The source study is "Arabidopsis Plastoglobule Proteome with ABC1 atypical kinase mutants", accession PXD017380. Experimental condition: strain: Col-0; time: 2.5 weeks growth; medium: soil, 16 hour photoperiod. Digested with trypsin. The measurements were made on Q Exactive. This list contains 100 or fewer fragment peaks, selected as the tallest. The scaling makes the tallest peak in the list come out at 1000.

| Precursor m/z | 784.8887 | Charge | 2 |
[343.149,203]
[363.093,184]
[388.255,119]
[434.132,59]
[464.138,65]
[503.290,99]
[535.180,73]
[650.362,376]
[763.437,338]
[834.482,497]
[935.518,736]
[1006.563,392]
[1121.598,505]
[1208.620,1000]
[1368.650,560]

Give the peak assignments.
* 1208.620 = y12
* 935.518 = y9
* 1368.650 = y13
* 1121.598 = y11
* 834.482 = y8
* 1006.563 = y10
* 650.362 = y6
* 763.437 = y7
* 343.149 = b3-H2O
* 388.255 = y4
* 503.290 = y5

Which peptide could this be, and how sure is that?
- VTC(cam)SDATAIFDVAAK, probability 0.99